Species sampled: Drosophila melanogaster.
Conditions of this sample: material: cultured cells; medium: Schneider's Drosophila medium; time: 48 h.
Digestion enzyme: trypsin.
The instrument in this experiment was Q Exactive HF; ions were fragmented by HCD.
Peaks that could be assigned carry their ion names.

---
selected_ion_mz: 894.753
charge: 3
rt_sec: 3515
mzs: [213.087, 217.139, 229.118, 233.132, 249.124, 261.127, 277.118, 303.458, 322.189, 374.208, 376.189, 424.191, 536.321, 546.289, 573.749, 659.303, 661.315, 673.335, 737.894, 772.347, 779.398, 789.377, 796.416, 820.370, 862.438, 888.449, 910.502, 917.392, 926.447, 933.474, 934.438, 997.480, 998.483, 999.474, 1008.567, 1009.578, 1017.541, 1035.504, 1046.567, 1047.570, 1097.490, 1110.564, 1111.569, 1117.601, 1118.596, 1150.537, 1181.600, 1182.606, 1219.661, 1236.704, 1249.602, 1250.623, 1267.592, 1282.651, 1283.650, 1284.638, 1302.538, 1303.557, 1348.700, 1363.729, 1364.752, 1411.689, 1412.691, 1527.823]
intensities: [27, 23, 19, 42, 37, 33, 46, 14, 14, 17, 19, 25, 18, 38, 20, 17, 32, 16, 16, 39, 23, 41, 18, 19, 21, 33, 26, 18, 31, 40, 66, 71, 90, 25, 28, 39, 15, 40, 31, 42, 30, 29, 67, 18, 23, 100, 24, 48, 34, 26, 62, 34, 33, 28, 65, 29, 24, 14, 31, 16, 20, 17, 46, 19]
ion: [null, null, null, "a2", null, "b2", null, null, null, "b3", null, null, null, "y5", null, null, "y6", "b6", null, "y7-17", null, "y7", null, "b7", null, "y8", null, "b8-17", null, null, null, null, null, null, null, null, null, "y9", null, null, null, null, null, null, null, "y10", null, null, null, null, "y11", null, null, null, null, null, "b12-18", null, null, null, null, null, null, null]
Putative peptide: M(+15.99)IINGQM(+15.99)NPDSSLVDFVQDGDLNK, strong
Elemental formula: C112H180N30O42S2; Explained intensity: 27%; Backbone bonds with an ion: 11 of 23; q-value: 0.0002; Source protein: Protein seele (sel, Q7JXF7); Protein's organism: Drosophila melanogaster; Measured neutral mass: 2681.237 Da; Stretches of unproven order: M1-I2, N4-Q6, N8-L13, G20-K24
Probably co-isolated: EFVETALAM(+15.99)NETLFR (2+, m/z 893.94): b2 277.118, y2 322.189, b3 376.189, y4 536.321, y7 926.447, y8 997.480, y9 1110.564, y10 1181.600, y11 1282.651, y12 1411.689